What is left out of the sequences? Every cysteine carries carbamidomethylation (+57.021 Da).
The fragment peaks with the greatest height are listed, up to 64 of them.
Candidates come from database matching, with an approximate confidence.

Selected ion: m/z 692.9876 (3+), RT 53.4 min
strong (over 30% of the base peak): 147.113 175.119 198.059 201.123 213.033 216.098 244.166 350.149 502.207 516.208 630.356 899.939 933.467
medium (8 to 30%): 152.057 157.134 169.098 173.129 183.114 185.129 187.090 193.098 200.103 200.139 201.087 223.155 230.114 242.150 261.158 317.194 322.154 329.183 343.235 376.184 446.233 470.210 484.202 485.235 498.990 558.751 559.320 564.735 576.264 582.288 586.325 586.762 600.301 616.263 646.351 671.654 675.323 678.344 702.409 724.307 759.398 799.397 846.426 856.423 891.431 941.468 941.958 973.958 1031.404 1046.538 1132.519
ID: M[Oxidation]MSNEREHLSSEALEAAR - low, 60%; else MM[Oxidation]SNEREHLSSEALEAAR - low, 40%
These differ only in where the modification sits.
Protein: Large ribosomal subunit protein uL16 (rpl-10L, Q09533) | Protein's organism: Caenorhabditis elegans | Neutral mass: 2075.941 Da
Peak assignments (first sequence): 175.12 y1, 317.19 y3, 446.23 y4, 559.32 y5, 630.36 y6, 759.40 y7, 846.43 y8, 933.47 y9, 1046.54 y10, 799.40 y14++, 856.42 y15++, 899.94 y16++, 1031.40 b8, 516.21 b8++, 616.26 b10++, 724.31 b12++, 891.43 y16-NH3++, 671.65 precursor-CH4SO+++

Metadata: Species in the dataset: Caenorhabditis elegans and Homo sapiens. Enzyme: trypsin. Fragmentation by HCD; spectra measured on Q Exactive HF.